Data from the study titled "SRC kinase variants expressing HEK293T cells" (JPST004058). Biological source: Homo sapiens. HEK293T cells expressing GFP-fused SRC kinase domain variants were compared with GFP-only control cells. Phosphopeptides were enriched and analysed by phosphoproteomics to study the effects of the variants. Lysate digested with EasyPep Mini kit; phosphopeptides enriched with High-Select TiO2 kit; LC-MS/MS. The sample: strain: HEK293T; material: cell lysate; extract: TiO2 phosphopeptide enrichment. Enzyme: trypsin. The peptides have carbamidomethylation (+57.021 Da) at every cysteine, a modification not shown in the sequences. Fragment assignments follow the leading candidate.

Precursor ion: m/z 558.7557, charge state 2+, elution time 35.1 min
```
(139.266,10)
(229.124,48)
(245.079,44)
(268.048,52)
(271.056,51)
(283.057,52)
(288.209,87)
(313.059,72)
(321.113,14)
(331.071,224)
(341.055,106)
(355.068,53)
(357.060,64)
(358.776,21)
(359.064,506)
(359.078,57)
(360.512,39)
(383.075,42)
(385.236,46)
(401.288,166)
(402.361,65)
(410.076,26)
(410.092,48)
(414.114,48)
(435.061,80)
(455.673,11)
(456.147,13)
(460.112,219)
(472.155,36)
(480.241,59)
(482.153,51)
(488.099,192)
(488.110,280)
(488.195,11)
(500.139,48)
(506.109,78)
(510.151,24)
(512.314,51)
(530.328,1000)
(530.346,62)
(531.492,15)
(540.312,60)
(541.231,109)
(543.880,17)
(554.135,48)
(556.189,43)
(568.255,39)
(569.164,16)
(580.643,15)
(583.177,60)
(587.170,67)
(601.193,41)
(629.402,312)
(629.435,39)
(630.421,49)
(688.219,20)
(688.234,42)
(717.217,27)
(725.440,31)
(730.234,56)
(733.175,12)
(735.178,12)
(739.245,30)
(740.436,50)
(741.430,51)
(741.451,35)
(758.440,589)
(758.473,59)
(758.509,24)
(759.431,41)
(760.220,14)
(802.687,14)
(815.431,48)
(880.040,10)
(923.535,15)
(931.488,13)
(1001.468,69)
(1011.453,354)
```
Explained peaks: 331.071 = a2, 341.055 = b2-H2O, 359.064 = b2, 401.288 = y3, 460.112 = a3, 488.110 = b3, 512.314 = y4-H2O, 530.328 = y4, 569.164 = b4-H2O, 587.170 = b4, 601.193 = internal-Y(ph)EVE, 629.402 = y5, 740.436 = y6-H2O, 758.440 = y6, 1001.468 = y7
Rank 1: DY(ph)EVELLR (prob. 0.99)
Calculated mass: 1115.4900 Da | Mass error: +6.1 ppm | Share of listed intensity explained: 55% | Taxon: Homo sapiens | Observed mass: 1115.497 Da | Residues whose order the peaks leave open: L6-R8